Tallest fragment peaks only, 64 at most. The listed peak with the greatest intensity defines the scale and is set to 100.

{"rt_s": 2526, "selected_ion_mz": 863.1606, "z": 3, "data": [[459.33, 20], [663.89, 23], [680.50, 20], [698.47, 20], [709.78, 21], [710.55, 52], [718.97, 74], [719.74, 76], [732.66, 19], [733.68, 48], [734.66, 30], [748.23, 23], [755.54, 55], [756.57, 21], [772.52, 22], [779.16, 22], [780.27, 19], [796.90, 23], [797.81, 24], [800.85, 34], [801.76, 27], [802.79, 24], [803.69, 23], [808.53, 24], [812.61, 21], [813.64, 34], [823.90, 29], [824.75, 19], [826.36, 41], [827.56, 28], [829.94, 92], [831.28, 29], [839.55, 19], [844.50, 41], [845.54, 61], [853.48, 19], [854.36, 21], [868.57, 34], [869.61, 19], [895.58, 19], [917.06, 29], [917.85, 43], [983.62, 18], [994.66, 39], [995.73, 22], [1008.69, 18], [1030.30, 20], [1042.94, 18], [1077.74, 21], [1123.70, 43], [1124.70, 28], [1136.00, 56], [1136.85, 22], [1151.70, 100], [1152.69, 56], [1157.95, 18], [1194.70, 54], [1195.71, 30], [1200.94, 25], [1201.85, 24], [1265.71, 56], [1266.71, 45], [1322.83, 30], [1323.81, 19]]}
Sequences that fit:
1) SVSPVVRVAVEAKNPADLPKLVEGL (99%)
Mods: none
Formula: C116H199N31O35
Precursor error: -5.6 ppm
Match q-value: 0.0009
Taxon: Homo sapiens
Explained peaks: b14(2+) 718.97 | y7 755.54 | y7 isotope 756.57 | y15(2+) 797.81 | y8 868.57 | y8 isotope 869.61 | b9 895.58 | b18(2+) 917.06 | y9 983.62 | b10 994.66 | b10 isotope 995.73 | b11 1123.70 | b11 isotope 1124.70 | b22(2+) 1136.00 | y11 1151.70 | y11 isotope 1152.69 | y22(2+) 1157.95 | b12 1194.70 | b12 isotope 1195.71 | y12 1265.71 | y12 isotope 1266.71 | b13 1322.83 | b13 isotope 1323.81

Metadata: The sample was obtained from Homo sapiens. The study asks how phosphorylation controls the stability of the RNA-binding protein CELF1 during epithelial-to-mesenchymal transition of breast epithelial cells. GFP-tagged CELF1 was expressed in MCF-10A cells treated with TGF-beta and the proteasome inhibitor MG-132, pulled down with GFP-trap, gel-purified and digested separately with trypsin or chymotrypsin to map post-translational modification sites. Experimental condition: strain: MCF-10A; material: cells, GFP-CELF1 immunoprecipitate gel band; genotype: overexpression of GFP-tagged wild-type CELF1; extract: chymotrypsin digest. The proteins underwent chymotrypsin digestion. Peptides were fragmented with CID and the spectra were recorded on Orbitrap Fusion Lumos. Fragment tolerance: 0.5 m/z.